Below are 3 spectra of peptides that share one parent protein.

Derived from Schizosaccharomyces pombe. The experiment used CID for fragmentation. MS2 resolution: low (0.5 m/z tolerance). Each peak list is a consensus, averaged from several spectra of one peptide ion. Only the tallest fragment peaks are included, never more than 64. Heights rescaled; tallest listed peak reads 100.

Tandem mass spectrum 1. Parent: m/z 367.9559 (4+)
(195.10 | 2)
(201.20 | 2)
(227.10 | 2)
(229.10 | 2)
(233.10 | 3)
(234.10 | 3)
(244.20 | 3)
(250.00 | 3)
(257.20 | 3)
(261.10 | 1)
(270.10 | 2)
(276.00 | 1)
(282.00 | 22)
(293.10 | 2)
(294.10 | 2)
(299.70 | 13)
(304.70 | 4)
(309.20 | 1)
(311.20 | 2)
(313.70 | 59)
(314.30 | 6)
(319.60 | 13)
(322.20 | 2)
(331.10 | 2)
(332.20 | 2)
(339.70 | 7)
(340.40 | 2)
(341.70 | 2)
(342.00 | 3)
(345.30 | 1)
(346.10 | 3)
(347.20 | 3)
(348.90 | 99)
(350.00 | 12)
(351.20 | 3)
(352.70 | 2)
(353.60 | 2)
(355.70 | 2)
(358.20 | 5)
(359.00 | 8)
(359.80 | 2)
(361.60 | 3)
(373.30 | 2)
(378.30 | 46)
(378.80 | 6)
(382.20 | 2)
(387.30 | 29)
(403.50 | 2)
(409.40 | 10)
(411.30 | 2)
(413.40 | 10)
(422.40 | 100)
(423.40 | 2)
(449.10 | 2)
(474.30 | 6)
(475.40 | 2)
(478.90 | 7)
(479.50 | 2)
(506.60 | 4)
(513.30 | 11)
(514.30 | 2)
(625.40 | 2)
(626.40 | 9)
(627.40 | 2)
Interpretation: SRPGDLFATIHVR
Confidence: almost certain, 99%
Lower-ranked matches: -
Assigned peaks: y7 2+ (422.40) | y6 2+ (348.90) | b6 2+ (313.70) | b7-H2O 2+ (378.30) | b7 2+ (387.30) | y7 3+ (282.00) | y8 3+ (319.60) | b5 (513.30) | y11 3+ (409.40) | y7-H2O 2+ (413.40) | b6 (626.40) | y8 2+ (478.90) | b2 (244.20) | b6 M+1 (627.40) | b5 M+1 (514.30)

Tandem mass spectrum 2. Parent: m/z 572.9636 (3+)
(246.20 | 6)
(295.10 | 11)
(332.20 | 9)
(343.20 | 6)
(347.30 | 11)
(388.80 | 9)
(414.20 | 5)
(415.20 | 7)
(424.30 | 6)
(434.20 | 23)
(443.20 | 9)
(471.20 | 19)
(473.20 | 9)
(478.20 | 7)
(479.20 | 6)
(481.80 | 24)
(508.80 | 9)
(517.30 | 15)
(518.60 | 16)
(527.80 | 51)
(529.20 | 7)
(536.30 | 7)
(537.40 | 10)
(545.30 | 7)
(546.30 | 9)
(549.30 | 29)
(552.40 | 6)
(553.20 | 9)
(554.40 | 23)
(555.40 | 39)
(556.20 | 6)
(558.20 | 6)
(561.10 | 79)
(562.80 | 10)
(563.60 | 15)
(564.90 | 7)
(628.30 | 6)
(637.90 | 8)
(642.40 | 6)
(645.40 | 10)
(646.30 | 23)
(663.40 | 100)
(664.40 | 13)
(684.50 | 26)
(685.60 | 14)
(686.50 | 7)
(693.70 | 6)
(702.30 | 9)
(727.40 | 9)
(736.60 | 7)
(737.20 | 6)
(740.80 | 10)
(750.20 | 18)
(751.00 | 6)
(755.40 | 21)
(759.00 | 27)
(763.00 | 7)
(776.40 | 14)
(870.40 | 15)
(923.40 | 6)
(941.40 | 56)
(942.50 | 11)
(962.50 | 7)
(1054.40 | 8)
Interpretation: SLLEQLADALNDSTAR
Confidence: almost certain, 99%
Lower-ranked matches: -
Assigned peaks: y6 (663.40) | b9 (941.40) | b10 2+ (527.80) | y5 (549.30) | y14 2+ (759.00) | b6 (684.50) | y9 2+ (481.80) | y6-NH3 (646.30) | y4 (434.20) | b7 (755.40) | b9 2+ (471.20) | b8 (870.40) | y10 2+ (517.30) | y7 (776.40) | b6 M+1 (685.60) | y6 M+1 (664.40) | b9 M+1 (942.50) | y3 (347.30) | y6-H2O (645.40) | b4 (443.20) | y7 2+ (388.80) | y13 2+ (702.30) | y6 2+ (332.20) | b14-H2O 2+ or a7 (727.40) | y12 2+ (637.90) | b10 (1054.40) | y11-H2O 2+ (564.90) | y9 (962.50) | b14 2+ (736.60) | b15-H2O 2+ (763.00) | y8 2+ (424.30) | b9-H2O (923.40) | b12 2+ (642.40) | y2 (246.20)

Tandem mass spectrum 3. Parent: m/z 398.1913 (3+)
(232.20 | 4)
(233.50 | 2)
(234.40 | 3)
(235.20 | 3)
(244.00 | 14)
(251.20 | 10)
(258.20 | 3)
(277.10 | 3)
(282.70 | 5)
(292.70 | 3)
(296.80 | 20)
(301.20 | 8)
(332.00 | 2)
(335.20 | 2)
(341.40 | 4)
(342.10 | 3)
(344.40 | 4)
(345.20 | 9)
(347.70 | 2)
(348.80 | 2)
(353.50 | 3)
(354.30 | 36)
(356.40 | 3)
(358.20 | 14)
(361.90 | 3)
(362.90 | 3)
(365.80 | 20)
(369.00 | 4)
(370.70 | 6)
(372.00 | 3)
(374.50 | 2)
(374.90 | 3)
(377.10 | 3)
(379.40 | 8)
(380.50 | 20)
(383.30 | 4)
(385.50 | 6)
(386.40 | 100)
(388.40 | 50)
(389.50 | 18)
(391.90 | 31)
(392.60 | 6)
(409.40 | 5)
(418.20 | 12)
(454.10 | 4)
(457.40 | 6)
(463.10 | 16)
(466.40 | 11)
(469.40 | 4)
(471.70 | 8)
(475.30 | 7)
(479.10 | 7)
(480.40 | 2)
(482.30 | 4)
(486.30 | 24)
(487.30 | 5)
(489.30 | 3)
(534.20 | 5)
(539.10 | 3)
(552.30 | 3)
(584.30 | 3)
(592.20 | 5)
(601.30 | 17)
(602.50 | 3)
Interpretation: LHPDEDQNPK
Confidence: almost certain, 99%
Lower-ranked matches: -
Assigned peaks: b6 2+ (354.30) | y4 (486.30) | b5 2+ (296.80) | y6 2+ (365.80) | y5 (601.30) | y3 (358.20) | b7 2+ (418.20) | b8-H2O 2+ (466.40) | b2 (251.20) | b6-H2O 2+ (345.20) | y5 2+ (301.20) | b5 (592.20) | y4 M+1 (487.30)

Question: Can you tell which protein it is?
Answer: DnaJ homolog 1, mitochondrial (mdj1, P87239).

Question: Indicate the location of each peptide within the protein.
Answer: SRPGDLFATIHVR (345-357), SLLEQLADALNDSTAR (445-460), LHPDEDQNPK (513-522).

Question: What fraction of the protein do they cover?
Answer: covered=39; length=528 residues; coverage=7%